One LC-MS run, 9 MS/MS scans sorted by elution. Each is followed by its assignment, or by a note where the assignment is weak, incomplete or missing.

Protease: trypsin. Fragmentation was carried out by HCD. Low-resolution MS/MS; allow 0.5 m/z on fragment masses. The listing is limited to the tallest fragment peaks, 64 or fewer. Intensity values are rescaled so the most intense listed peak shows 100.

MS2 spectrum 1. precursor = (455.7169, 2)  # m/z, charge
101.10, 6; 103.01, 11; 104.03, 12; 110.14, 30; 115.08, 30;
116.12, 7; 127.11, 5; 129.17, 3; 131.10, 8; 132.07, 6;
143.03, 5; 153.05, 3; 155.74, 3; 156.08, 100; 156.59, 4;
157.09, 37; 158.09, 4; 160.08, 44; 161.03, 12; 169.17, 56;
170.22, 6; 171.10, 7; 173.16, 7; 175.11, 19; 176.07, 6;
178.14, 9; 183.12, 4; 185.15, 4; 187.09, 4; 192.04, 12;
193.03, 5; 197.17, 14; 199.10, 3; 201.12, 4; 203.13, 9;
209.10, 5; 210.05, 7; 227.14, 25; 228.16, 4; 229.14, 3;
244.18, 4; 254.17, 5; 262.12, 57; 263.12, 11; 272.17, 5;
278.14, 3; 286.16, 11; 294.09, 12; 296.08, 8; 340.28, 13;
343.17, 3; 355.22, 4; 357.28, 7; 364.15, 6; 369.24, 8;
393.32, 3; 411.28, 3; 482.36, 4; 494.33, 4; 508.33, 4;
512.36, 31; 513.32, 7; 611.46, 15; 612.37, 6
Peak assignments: y1 +H = 156.08, y2 +A = 227.14, y3 +L = 340.28, y5 +GD = 512.36, y6 +V = 611.46, b2 +SD = 203.13, y5-H2O = 494.33, b2-H2O = 185.15, a2 = 175.11, a3 = 272.17, imm H = 110.14, y5 13C = 513.32, y6 13C = 612.37
Leading candidate: SDPVGDLAH
Confidence: almost certain
Precursor error: +0.0 ppm
Explained intensity: 34%
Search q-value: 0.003
Measured neutral mass: 909.419 Da

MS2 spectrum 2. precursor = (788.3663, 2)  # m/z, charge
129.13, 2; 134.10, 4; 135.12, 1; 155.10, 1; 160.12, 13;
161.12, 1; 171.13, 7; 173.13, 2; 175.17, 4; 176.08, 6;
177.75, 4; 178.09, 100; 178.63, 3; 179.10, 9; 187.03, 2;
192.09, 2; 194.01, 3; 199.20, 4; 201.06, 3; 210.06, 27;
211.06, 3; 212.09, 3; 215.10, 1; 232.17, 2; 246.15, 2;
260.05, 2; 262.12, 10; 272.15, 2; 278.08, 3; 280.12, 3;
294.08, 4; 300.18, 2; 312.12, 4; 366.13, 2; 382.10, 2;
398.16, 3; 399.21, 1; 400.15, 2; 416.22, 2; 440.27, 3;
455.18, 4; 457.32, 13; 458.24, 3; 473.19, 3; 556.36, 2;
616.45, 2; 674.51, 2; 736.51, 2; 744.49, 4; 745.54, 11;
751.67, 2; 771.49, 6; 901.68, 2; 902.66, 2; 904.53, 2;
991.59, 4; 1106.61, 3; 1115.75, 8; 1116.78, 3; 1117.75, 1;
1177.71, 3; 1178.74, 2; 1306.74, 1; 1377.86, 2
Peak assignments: y1 +R = 175.17, y2 +G = 232.17, y4 +PQ = 457.32, y5 +V = 556.36, y7 +GM = 744.49, y8 +C(+57.02) = 904.53, y9 +S = 991.59, y10 +D = 1106.61, y11 +A = 1177.71, b2 +VV = 199.20, y4-NH3 = 440.27, a2 = 171.13, y4 13C = 458.24, y11 13C = 1178.74
Leading candidate: VVAEADSC(+57.02)GMVPQGR
Confidence: highly likely
Precursor error: -0.0 ppm
Explained intensity: 16%
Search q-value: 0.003
Measured neutral mass: 1574.718 Da

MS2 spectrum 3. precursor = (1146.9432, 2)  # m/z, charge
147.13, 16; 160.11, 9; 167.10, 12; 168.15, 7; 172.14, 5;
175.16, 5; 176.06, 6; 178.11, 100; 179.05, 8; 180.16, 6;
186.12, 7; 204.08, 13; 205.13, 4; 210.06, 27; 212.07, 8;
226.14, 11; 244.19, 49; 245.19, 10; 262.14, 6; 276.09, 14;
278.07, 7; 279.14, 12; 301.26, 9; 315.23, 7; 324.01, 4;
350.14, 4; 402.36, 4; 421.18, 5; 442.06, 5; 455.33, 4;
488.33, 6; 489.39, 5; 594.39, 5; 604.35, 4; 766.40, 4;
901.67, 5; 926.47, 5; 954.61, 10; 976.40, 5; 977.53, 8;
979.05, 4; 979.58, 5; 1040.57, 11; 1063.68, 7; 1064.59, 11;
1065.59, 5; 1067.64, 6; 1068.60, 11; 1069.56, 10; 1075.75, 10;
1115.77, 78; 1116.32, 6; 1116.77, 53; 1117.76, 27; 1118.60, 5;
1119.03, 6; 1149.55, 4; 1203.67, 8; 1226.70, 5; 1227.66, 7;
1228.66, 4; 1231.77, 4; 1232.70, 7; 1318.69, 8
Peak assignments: y1 +K = 147.13, y2 +P = 244.19, y3 +A = 315.23, y4 +S = 402.36, y6 +DS = 604.35, y9 +PDC(+57.02) = 976.40, y11 +YS = 1226.70, y17^2+ = 1075.75, b4 = 421.18, y2-H2O = 226.14, a3 = 278.07
Leading candidate: AAYDYC(+57.02)EH(+57.02)YSPDC(+57.02)DSSAPK
Confidence: about even
Alternative assignments: AAYDYC(+57.02)E(+57.02)HYSPDC(+57.02)DSSAPK (less likely); (+57.02)-AAYDYC(+57.02)EHYSPDC(+57.02)DSSAPK (less likely)
The site of the modification is ambiguous.
Measured neutral mass: 2291.872 Da

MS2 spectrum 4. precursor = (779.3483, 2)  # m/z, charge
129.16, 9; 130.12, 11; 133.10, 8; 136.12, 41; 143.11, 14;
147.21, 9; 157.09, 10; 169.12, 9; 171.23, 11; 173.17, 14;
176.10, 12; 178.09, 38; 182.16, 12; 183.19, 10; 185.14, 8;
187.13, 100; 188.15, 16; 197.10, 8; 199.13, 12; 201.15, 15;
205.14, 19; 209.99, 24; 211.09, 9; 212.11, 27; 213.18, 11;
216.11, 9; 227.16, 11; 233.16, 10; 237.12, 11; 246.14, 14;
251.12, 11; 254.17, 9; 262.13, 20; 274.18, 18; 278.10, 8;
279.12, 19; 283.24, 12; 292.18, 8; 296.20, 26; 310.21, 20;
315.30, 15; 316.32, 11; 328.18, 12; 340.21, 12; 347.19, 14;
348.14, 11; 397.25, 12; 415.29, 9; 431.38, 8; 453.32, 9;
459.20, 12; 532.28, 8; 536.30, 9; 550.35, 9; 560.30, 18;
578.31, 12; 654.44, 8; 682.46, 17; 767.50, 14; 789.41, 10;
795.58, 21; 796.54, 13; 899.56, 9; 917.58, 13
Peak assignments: y1 +Y = 182.16, y2 +N = 296.20, b2 +TP = 199.13, b3 +E = 328.18, b4 +S = 415.29, b5 +Y = 578.31, b7 +PN = 789.41, b9 +AG = 917.58, y2-H2O = 278.10, y2-NH3 = 279.12, b3-H2O = 310.21, b4-H2O = 397.25, b5-H2O = 560.30, a2 = 171.23, a5 = 550.35, imm Y = 136.12
Leading candidate: TPESYPNAGLTMNY
Confidence: almost certain
Precursor error: +0.2 ppm
Explained intensity: 26%
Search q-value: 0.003
Measured neutral mass: 1556.682 Da

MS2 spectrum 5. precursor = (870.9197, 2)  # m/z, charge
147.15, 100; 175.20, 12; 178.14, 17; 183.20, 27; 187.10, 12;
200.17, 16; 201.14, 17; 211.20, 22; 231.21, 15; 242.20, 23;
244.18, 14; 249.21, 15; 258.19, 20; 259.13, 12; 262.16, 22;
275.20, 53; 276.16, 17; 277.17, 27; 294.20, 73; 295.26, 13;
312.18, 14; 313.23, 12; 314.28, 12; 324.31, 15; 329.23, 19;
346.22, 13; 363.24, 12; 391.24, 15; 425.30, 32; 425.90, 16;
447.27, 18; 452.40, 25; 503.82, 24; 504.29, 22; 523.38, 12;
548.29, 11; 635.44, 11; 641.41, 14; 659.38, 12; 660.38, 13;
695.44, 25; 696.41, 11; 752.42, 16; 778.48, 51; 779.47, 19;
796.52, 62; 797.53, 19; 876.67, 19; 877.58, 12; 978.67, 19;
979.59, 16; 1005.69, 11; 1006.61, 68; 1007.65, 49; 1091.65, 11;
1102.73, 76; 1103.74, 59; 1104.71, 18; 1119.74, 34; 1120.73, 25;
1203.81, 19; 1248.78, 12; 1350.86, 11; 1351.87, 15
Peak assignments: y1 +Q = 147.15, y2 +F = 294.20, b2 +HH = 275.20, b5 +GSE = 548.29, b6 +F = 695.44, b7 +T = 796.52, b8^2+ +P = 447.27, b9 +L = 1006.61, b9^2+ = 503.82, b10 +L = 1119.74, b7-H2O = 778.48, a4 = 391.24, a10 = 1091.65, b6 13C = 696.41, b7-H2O 13C = 779.47, b7 13C = 797.53, b9 13C = 1007.65, b10 13C = 1120.73
Leading candidate: HHGSEFTPLLQAEFQ
Confidence: almost certain
Precursor error: -1.1 ppm
Explained intensity: 44%
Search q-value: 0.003
Measured neutral mass: 1739.825 Da

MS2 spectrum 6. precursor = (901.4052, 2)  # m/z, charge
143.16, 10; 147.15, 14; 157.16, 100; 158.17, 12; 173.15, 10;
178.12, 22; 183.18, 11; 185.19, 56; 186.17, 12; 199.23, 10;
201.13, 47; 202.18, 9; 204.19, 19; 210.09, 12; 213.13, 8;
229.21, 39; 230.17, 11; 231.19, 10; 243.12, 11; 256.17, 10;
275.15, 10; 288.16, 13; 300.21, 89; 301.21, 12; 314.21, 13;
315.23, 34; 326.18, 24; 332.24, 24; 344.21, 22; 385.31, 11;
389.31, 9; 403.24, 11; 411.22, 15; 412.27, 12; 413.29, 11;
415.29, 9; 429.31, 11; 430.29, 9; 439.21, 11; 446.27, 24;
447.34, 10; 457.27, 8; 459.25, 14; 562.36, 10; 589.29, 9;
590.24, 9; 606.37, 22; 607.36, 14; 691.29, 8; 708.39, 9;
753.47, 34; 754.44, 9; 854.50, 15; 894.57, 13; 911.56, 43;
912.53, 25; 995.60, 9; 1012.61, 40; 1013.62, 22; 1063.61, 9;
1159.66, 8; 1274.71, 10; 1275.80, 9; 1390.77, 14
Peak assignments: y1 +K = 147.15, y2 +G = 204.19, y3 +Q = 332.24, y4 +N = 446.27, y5 +C(+57.02) = 606.37, y6 +F = 753.47, y7 +T = 854.50, y8 +G = 911.56, y9 +T = 1012.61, y10 +F = 1159.66, y11 +D = 1274.71, b2 +AI = 185.19, b3 +D = 300.21, b4 +L = 413.29, y3-H2O = 314.21, y3-NH3 = 315.23, y4-NH3 = 429.31, y5-NH3 = 589.29, a2 = 157.16, a4 = 385.31, y6 13C = 754.44, y8 13C = 912.53, y9 13C = 1013.62, y11 13C = 1275.80
Leading candidate: AIDLDDFTGTFC(+57.02)NQGK
Confidence: almost certain
Precursor error: -1.7 ppm
Explained intensity: 55%
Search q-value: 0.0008
Measured neutral mass: 1800.796 Da

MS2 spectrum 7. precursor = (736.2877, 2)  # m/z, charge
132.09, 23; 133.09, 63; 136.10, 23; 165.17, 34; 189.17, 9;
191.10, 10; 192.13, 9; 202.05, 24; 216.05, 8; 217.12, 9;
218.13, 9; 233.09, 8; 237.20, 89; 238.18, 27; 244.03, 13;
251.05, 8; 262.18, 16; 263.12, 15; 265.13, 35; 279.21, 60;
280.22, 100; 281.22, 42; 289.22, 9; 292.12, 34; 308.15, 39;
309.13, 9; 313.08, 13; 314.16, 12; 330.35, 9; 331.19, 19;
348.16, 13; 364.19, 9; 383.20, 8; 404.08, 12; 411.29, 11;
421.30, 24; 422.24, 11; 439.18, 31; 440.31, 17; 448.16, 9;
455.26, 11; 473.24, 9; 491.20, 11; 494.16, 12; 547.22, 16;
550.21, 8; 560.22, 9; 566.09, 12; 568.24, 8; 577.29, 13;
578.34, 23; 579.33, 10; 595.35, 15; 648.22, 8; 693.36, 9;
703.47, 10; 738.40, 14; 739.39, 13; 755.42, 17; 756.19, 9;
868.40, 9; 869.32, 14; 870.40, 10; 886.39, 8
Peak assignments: y1 +L = 132.09, y2 +F = 279.21, y3 +C(+57.02) = 439.18, b2 +TY = 265.13, b5 +SNE = 595.35, b6 +C(+57.02) = 755.42, b7 +M = 886.39, y4-H2O = 568.24, b4-H2O = 448.16, b5-H2O = 577.29, b7-H2O = 868.40, b7-NH3 = 869.32, a2 = 237.20, imm Y = 136.10, b7-NH3 13C = 870.40
Leading candidate: TYSNEC(+57.02)MFC(+57.02)FL
Confidence: almost certain
Precursor error: -0.6 ppm
Explained intensity: 30%
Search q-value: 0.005
Measured neutral mass: 1470.561 Da

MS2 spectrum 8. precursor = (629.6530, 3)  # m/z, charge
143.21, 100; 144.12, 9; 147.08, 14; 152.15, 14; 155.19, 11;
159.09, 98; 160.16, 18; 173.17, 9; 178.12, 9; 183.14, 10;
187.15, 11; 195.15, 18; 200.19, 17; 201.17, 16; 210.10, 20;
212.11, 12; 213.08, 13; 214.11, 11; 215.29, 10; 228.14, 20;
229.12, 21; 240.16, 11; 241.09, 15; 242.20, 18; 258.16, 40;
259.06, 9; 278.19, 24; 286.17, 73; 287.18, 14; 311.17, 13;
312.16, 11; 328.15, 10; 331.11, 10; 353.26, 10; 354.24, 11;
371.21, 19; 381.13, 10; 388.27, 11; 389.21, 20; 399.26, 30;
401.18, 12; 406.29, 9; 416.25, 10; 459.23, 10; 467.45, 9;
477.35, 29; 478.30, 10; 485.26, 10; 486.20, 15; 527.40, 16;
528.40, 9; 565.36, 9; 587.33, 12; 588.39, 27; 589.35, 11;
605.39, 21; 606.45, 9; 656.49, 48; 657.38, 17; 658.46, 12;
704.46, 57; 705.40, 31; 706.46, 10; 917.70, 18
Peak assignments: y1 +K = 147.08, y2 +M = 278.19, y3 +Q = 406.29, y4 +A = 477.35, y5 +Q = 605.39, y6 +V = 704.46, b2 +(+57.02)-LD = 286.17, b3 +L = 399.26, b4 +Q = 527.40, b5 +E = 656.49, y3-H2O = 388.27, y3-NH3 = 389.21, y5-H2O = 587.33, y5-NH3 = 588.39, a1 = 143.21, a2 = 258.16, imm W = 159.09, y4 13C = 478.30, y5-NH3 13C = 589.35, y5 13C = 606.45, b5 13C = 657.38, y6 13C = 705.40
Leading candidate: (+57.02)-LDLQEINNWVQAQMK
Confidence: more likely than not
Measured neutral mass: 1885.937 Da

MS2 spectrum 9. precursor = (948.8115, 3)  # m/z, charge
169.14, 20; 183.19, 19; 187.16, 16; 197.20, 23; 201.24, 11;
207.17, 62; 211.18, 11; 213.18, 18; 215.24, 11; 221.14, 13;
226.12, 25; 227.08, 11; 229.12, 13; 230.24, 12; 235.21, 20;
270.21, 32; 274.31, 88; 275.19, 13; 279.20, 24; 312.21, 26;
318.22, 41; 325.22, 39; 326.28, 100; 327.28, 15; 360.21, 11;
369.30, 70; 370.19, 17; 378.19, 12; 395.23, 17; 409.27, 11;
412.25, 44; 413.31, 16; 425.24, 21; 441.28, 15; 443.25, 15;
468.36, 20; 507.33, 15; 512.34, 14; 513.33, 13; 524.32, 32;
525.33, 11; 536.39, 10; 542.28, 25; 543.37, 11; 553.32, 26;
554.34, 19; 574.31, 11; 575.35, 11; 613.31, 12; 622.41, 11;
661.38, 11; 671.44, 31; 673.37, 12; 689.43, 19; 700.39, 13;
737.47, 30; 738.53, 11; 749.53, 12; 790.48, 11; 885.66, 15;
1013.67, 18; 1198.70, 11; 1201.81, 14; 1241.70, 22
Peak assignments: y2 +FL = 279.20, y7 = 790.48, b2 +DP = 213.18, b3 +V = 312.21, b4 +E = 441.28, b5 +T = 542.28, b6 +F = 689.43, b9 +PVQ = 1013.67, b11 +LD = 1241.70, b5-H2O = 524.32, b6-H2O = 671.44, a6 = 661.38, b5-H2O 13C = 525.33, b5 13C = 543.37
Leading candidate: DPVETFPVQLDLTTSPQGEPLDVSFL
Confidence: highly likely
Precursor error: +0.4 ppm
Explained intensity: 20%
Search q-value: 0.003
Measured neutral mass: 2843.413 Da